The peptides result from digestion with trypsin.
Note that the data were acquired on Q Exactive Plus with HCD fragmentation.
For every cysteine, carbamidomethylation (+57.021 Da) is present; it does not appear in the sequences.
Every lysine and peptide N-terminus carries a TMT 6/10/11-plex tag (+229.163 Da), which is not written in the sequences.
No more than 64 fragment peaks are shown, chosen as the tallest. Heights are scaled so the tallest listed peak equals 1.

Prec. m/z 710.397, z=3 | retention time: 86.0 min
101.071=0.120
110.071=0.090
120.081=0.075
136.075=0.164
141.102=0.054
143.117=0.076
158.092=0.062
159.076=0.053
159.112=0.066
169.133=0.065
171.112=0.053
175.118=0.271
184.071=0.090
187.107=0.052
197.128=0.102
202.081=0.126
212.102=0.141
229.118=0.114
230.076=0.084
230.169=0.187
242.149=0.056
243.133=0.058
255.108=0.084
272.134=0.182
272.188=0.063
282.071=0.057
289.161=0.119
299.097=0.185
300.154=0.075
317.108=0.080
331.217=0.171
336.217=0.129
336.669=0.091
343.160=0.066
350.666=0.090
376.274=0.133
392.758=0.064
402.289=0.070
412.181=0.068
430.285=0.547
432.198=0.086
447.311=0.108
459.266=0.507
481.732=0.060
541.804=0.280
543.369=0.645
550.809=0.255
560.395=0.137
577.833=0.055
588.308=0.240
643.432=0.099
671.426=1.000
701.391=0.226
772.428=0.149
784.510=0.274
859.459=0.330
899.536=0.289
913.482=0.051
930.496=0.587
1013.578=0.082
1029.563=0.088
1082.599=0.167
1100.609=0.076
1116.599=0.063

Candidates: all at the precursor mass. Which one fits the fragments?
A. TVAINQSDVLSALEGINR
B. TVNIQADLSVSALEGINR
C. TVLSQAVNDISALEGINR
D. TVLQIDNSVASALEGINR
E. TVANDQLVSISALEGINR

D. Per candidate, the matched b and y ions number 9 for A, 9 for B, 10 for C, 18 for D and 9 for E.

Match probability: 99%
Marked peaks:
| m/z | ion |
|---|---|
| 175.118 | y1 |
| 289.161 | y2 |
| 459.266 | y4 |
| 588.308 | y5 |
| 701.391 | y6 |
| 772.428 | y7 |
| 859.459 | y8 |
| 930.496 | y9 |
| 1029.563 | y10 |
| 1116.599 | y11 |
| 331.217 | b1 |
| 430.285 | b2 |
| 543.369 | b3 |
| 671.426 | b4 |
| 784.510 | b5 |
| 899.536 | b6 |
| 1013.578 | b7 |
| 1100.609 | b8 |
| 158.092 | y1-NH3 |
| 272.134 | y2-NH3 |
| 1082.599 | b8-H2O |
| 402.289 | a2 |
| 643.432 | a4 |
| 143.117 | internal-VA-CO |
| 159.076 | internal-AS |
| 159.112 | internal-SV-CO |
| 171.112 | internal-VA |
| 184.071 | internal-NS-H2O |
| 187.107 | internal-SV |
| 202.081 | internal-NS |
| 229.118 | internal-ID |
| 230.076 | internal-DN |
| 242.149 | internal-LQ |
| 243.133 | internal-LE |
| 299.097 | internal-DNS-H2O |
| 300.154 | internal-LEG |
| 317.108 | internal-DNS |
| 343.160 | internal-IDN |
| 101.071 | Imm-Q |
| 230.169 | cleaved tag |